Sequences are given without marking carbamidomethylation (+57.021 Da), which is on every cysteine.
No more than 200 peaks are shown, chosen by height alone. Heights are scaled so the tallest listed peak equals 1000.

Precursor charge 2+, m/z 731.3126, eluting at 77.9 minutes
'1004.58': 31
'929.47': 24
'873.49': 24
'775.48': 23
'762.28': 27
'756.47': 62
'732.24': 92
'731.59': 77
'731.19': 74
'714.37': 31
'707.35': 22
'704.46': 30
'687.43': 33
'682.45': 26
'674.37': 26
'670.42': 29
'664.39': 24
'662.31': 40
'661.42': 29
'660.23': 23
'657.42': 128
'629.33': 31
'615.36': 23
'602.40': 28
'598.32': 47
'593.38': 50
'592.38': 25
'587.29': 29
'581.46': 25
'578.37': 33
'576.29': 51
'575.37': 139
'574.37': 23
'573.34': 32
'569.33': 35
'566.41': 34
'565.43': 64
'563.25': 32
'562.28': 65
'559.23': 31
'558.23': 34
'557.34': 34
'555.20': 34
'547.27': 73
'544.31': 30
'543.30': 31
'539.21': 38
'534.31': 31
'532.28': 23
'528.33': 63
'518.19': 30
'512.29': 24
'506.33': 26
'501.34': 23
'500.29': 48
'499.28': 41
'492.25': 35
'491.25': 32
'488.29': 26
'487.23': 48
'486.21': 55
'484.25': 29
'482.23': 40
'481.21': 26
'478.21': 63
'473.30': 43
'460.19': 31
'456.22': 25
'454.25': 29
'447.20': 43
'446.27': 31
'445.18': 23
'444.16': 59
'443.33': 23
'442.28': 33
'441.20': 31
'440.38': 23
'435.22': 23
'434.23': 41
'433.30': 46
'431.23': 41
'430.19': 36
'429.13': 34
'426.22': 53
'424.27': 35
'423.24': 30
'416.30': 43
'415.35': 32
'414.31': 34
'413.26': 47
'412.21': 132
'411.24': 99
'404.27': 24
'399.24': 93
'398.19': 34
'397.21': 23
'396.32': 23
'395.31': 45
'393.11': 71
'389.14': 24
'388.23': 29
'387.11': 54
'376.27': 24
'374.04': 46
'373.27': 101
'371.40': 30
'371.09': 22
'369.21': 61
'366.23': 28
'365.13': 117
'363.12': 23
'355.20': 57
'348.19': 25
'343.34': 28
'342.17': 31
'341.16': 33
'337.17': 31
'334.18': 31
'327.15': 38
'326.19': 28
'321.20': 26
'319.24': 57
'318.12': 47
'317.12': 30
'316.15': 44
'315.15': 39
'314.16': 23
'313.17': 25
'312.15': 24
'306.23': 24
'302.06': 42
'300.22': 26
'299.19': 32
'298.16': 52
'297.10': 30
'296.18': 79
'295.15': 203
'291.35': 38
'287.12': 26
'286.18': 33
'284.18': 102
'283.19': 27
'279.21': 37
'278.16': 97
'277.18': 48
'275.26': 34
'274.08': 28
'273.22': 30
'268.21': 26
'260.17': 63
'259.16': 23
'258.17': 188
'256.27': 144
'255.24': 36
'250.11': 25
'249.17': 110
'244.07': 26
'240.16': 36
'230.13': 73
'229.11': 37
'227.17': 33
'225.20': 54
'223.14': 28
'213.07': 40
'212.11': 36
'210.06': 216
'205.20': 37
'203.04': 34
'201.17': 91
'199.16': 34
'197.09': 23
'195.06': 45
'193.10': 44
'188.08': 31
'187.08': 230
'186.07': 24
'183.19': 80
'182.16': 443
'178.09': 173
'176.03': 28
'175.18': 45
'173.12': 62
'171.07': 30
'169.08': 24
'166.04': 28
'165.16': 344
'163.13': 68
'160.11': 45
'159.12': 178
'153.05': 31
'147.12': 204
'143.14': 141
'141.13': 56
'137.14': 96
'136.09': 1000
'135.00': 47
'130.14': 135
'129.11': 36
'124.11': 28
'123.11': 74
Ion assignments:
182.16  y1 +Y
295.15  y2 +L
687.43  y6
187.08  b2 +GE
258.17  b3 +A
373.27  b4 +D
575.37  b6 +AM
662.31  b7 +S
775.48  b8 +L
165.16  y1-NH3
159.12  a2
136.09  immonium Y
576.29  b6 isotope
Best candidate: GEADAMSLDGGYLY
Assignment confidence: confident, 99%
Next best: none close
Elemental formula: C63H92N14O24S; Monoisotopic mass: 1460.6130 Da; Precursor mass error: -1.6 ppm; Share of listed intensity explained: 26%; Cleavages seen: 8 of 13

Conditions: Protein digestion was performed with trypsin. How were the ions fragmented? By HCD. Fragment masses are of low resolution, good to about 0.5 m/z.